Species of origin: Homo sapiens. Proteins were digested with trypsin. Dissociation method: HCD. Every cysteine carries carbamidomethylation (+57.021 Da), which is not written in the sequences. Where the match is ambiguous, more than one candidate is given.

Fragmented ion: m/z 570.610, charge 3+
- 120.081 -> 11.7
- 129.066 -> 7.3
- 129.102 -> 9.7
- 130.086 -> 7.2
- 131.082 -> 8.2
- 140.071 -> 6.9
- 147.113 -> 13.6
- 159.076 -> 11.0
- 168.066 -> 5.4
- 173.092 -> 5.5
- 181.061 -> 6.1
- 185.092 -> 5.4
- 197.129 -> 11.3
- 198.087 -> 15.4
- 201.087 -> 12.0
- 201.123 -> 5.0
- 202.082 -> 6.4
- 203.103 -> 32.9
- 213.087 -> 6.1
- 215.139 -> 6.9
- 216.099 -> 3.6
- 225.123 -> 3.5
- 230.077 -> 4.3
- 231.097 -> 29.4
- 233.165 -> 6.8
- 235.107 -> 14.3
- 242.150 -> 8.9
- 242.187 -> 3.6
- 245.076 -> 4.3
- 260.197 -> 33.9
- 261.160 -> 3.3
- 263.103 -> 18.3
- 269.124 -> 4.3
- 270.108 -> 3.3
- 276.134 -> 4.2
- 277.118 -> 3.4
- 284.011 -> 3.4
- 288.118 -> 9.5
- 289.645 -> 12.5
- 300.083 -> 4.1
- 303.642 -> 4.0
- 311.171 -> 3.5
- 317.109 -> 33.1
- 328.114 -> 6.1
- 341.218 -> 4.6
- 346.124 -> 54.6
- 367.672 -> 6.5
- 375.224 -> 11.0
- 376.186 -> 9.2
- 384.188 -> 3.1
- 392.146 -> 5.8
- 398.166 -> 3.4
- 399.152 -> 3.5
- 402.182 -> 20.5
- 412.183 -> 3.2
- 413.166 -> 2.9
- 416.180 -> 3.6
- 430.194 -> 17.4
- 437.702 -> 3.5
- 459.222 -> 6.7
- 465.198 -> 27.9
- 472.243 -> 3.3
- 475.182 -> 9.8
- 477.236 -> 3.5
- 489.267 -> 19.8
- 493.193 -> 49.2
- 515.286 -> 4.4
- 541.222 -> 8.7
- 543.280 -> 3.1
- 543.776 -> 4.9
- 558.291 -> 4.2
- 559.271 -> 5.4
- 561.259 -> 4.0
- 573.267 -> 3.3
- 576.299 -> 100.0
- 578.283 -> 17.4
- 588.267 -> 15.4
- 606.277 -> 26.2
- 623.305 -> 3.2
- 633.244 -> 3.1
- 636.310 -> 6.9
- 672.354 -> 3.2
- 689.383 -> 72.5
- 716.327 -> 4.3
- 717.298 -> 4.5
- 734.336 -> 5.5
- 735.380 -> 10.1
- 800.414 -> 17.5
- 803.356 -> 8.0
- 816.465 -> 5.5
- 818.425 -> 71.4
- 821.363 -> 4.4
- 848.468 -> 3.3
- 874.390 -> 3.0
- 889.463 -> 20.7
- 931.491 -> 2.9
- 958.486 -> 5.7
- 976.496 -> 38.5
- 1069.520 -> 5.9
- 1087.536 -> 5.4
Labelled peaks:
- imm(F), 120.081
- y1-H2O, 129.102
- y1-NH3, 130.086
- internal SA-CO, 131.082
- y1, 147.113
- internal SA, 159.076
- internal AE-CO, 173.092
- internal QS-H2O, 198.087
- internal AE, 201.087
- internal IS, 201.123
- internal SN, 202.082
- a2, 203.103
- b2-H2O, 213.087
- internal QS, 216.099
- internal ND, 230.077
- b2, 231.097
- internal FI-CO, 233.165
- internal DF-CO, 235.107
- internal IQ, 242.150
- y2-H2O, 242.187
- internal ED, 245.076
- y2, 260.197
- internal FI, 261.160
- internal DF, 263.103
- internal SAE-H2O, 270.108
- internal SAE, 288.118
- internal SND, 317.109
- b3-H2O, 328.114
- b3, 346.124
- y3, 375.224
- internal DFI, 376.186
- internal EDF, 392.146
- internal QSAE, 416.180
- internal ISND, 430.194
- a4, 465.198
- y4-NH3, 472.243
- b4-H2O, 475.182
- y4, 489.267
- b4, 493.193
- y10-H2O^2, 543.776
- y5-H2O, 558.291
- y5-NH3, 559.271
- y5, 576.299
- a5, 578.283
- b5-H2O, 588.267
- b5, 606.277
- y6-NH3, 672.354
- y6, 689.383
- b6-H2O, 716.327
- b6, 734.336
- y7-H2O, 800.414
- b7-H2O, 803.356
- y7, 818.425
- b7, 821.363
- b8-H2O, 874.390
- y8, 889.463
- y9-H2O, 958.486
- y9, 976.496
- y10-NH3, 1087.536
Putative IDs:
1. TEDFIQSAEISNDLK (prob. 0.99)
Formula: C73H116N18O29; Theoretical neutral mass: 1708.8156 Da; From protein: Ataxin-1 (ATXN1, P54253); Residues: 595-609; Organism: Homo sapiens